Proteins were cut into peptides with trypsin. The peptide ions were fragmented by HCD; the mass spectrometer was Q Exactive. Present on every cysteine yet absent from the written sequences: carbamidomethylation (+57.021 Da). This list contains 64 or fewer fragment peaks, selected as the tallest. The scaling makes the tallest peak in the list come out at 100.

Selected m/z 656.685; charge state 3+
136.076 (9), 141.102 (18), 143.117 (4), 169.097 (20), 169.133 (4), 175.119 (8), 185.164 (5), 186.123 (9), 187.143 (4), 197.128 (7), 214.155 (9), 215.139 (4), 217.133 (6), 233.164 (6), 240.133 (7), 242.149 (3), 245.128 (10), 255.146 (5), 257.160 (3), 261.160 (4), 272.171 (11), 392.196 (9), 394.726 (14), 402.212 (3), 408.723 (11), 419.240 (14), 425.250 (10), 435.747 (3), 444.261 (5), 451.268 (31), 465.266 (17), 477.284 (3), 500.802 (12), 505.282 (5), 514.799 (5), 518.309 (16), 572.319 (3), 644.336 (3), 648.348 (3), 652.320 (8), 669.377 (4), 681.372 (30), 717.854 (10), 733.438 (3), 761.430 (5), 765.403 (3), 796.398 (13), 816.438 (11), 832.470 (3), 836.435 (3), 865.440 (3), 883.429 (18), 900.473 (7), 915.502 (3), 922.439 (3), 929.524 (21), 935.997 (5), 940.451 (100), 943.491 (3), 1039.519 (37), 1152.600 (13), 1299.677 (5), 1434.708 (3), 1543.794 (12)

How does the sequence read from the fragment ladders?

Precursor m/z 656.685 at 3+ works out to 1967.033 Da neutral mass.

The y-ion series, read from the C-terminus, with a start of 19.018 (water plus a proton):
y1 175.119: +156.101 = R
y2 272.171: +97.052 = P
y3 419.240: +147.069 = F
y4 518.309: +99.069 = V
y5 681.372: +163.063 = Y
y6 796.398: +115.026 = D
y7 883.429: +87.031 = S
y8 940.451: +57.022 = G
y9 1039.519: +99.068 = V
y10 1152.600: +113.081 = L/I
y11 1299.677: +147.077 = F
y13 1543.794: +244.117 = a gap that fits F + P, or L/I + M (order open)
Gap from the last y ion to MH+: 424.25 = an unresolved gap

From a start of one proton (1.007), the b ions read from the N-terminal end:
b2 169.097: +168.090 = a gap that fits A + P (order open)
b3 240.133: +71.036 = A
b5 425.250: +185.117 = a gap that fits G + K (order open)
b7 669.377: +244.127 = a gap that fits F + P, or L/I + M (order open)
b8 816.438: +147.061 = F
b9 929.524: +113.086 = L/I

Together the steps give [168.090]A[185.117][244.127]FLVGSDYVFPR, with each open stretch written as its mass. L = Leu or Ile.

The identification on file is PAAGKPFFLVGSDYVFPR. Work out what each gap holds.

PA weighs 168.090, for the gap of 168.090.
GK weighs 185.116, for the gap of 185.117.
PF weighs 244.121, for the gap of 244.127.
The whole peptide comes to 1967.031 Da, against 1967.033 measured.

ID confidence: almost certain, 99%
Ions assigned: 175.119 [y1]; 272.171 [y2]; 419.240 [y3]; 518.309 [y4]; 681.372 [y5]; 796.398 [y6]; 883.429 [y7]; 940.451 [y8]; 1039.519 [y9]; 1152.600 [y10]; 1299.677 [y11]; 1543.794 [y13]; 900.473 [y16²⁺]; 935.997 [y17²⁺]; 169.097 [b2]; 240.133 [b3]; 425.250 [b5]; 669.377 [b7]; 816.438 [b8]; 408.723 [b8²⁺]; 929.524 [b9]; 465.266 [b9²⁺]; 514.799 [b10²⁺]; 644.336 [b13²⁺]; 255.146 [y2-NH3]; 402.212 [y3-NH3]; 922.439 [y8-H2O]; 505.282 [b6-NH3]; 141.102 [a2]; 186.123 [int(GK)]; 217.133 [int(PF-CO)]; 233.164 [int(FL-CO)]; 245.128 [int(PF)]; 257.160 [int(AGK)]; 261.160 [int(FL)]; 392.196 [int(PFF)]; 136.076 [imm Y]